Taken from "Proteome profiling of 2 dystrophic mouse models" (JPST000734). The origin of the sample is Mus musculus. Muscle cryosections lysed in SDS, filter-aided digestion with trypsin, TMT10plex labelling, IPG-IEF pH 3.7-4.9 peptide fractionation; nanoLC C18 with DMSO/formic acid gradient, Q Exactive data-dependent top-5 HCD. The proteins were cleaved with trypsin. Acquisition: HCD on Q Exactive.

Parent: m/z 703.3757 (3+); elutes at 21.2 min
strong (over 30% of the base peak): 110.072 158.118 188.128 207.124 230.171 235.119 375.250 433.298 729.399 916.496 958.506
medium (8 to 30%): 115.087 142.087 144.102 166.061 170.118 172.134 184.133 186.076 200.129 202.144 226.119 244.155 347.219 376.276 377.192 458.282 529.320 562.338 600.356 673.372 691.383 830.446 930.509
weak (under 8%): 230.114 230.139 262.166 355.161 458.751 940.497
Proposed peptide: [TMT6plex]-K[Succinyl]AAETQPHPQEEGK[TMT6plex], highly likely
Chemical formula: C85[13C]8H148N22[15N]2O31
Monoisotopic mass: 2107.0951 Da
Intensity explained: 63%
Organism: Mus musculus
Peak annotations: 916.50: y6, 207.12: int. PH-CO, 958.51: b6, 433.30: y2, 230.17: intact tag, 110.07: imm. H, 235.12: int. PH, 729.40: b4, 529.32: b2, 600.36: b3, 458.28: b1, 691.38: y4, 562.34: y3, 830.45: b5, 226.12: int. QP, 376.28: y1, 930.51: a6, 673.37: y4-H2O, 940.50: b6-H2O, 458.75: y6(2+), 355.16: int. PQE, 230.11: int. TQ